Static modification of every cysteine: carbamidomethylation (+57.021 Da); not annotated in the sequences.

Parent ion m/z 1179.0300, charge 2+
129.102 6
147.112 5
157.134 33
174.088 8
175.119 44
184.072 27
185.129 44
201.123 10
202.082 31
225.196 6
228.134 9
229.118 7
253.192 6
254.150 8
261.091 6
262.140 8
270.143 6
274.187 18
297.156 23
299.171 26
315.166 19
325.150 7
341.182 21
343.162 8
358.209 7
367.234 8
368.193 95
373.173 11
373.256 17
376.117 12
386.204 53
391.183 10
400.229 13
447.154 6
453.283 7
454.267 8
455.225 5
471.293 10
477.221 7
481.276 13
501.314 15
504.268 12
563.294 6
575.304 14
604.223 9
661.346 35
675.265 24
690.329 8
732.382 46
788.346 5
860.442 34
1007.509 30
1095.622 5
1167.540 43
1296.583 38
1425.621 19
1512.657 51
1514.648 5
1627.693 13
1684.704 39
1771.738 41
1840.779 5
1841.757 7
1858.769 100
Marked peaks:
| m/z | ion |
|---|---|
| 175.119 | y1 |
| 274.187 | y2 |
| 373.256 | y3 |
| 501.314 | y4 |
| 661.346 | y5 |
| 732.382 | y6 |
| 860.442 | y7 |
| 1007.509 | y8 |
| 1167.540 | y9 |
| 1296.583 | y10 |
| 1425.621 | y11 |
| 1512.657 | y12 |
| 1627.693 | y13 |
| 1684.704 | y14 |
| 1771.738 | y15 |
| 1858.769 | y16 |
| 185.129 | b2 |
| 299.171 | b3 |
| 386.204 | b4 |
| 1841.757 | y16-NH3 |
| 368.193 | b4-H2O |
| 481.276 | b5-H2O |
| 157.134 | a2 |
| 358.209 | a4 |
| 174.088 | internal NS-CO |
| 184.072 | internal NS-H2O |
| 201.123 | internal SI |
| 202.082 | internal NS |
| 228.134 | internal IN |
| 297.156 | internal INS-H2O |
| 315.166 | internal INS |
First choice: AINSISSGDSEECFQACQVVR
Assignment confidence: confident
Mods: only the fixed ones | Chemical formula: C95H153N29O37S2 | Explained intensity: 78% | Cleavages seen: 19 of 20 | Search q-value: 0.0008

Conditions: Species listed for the study: Spodoptera frugiperda and Trichoplusia ni. Conditions of this sample: strain: Sf21; material: cells; extract: tryptic peptides, high pH reversed-phase prefractionated; method: MaxQuant Andromeda peak list, HCD FTMS. The peptides result from digestion with trypsin. Charge deconvolution was applied to those fragments whose charge was readable.